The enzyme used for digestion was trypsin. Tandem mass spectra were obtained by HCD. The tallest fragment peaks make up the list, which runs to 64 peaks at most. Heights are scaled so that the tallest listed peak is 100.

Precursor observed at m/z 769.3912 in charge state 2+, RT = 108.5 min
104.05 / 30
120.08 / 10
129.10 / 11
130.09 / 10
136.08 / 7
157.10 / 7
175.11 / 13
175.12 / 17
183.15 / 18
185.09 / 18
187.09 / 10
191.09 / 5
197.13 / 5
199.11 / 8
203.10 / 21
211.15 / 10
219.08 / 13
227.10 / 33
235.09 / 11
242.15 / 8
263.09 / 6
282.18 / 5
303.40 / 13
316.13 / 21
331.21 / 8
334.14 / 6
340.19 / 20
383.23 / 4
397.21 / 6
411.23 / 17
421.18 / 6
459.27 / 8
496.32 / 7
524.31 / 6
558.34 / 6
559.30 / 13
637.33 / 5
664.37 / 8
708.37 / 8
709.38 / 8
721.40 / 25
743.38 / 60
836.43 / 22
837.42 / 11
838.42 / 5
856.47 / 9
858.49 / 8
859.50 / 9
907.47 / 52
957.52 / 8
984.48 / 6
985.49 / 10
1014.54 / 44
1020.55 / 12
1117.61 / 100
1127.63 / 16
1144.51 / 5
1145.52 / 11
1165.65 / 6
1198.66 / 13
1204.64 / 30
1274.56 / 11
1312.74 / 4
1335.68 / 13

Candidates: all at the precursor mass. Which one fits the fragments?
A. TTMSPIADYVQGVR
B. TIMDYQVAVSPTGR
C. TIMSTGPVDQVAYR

A, TTMSPIADYVQGVR. Count of matched b and y ions: 15 for A, 1 for B and 1 for C.

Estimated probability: 99%
Ions assigned: [(104.05, "M immonium"), (129.10, "int(GV-CO)"), (136.08, "Y immonium"), (157.10, "int(GV)"), (175.11, "a2"), (175.12, "y1"), (183.15, "int(PI-CO)"), (185.09, "b2-H2O"), (191.09, "int(MS-CO)"), (203.10, "b2"), (211.15, "int(PI)"), (219.08, "int(MS)"), (282.18, "int(PIA)"), (316.13, "b3-H2O"), (331.21, "y3"), (334.14, "b3"), (397.21, "int(PIAD)"), (421.18, "b4"), (459.27, "y4"), (558.34, "y5"), (559.30, "y10^2"), (721.40, "y6"), (836.43, "y7"), (907.47, "y8"), (1020.55, "y9"), (1117.61, "y10"), (1204.64, "y11"), (1335.68, "y12")]
Probably co-isolated: MMEC(+57.02)FEAYGLER [z=2] - b2 263.09, y5 637.33, y6 708.37, y8 984.48, y9 1144.51